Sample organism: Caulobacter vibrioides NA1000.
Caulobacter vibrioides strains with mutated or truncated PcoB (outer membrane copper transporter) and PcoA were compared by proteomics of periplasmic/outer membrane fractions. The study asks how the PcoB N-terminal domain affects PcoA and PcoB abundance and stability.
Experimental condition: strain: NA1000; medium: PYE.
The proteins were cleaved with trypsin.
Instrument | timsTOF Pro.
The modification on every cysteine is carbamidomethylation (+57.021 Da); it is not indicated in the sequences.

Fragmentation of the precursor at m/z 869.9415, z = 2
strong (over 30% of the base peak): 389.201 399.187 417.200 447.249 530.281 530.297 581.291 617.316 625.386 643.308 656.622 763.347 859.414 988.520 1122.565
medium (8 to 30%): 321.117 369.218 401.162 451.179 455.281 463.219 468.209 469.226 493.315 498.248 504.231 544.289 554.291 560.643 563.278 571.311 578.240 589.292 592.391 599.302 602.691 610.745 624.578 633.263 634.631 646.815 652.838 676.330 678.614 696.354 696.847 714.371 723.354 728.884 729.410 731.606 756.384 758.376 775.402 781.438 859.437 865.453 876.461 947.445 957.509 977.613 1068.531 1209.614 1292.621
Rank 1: TDSLLSPYTSNIVTLD, probability 80%
Labelled peaks:
389.201: a4
399.187: b4-H2O
417.200: b4
447.249: y4
530.281: b5
599.302: b6-H2O
617.316: b6
676.330: int(PYTSNI)
696.354: b7-H2O
714.371: b7
859.414: b8-H2O
1122.565: y10
1209.614: y11
1292.621: b12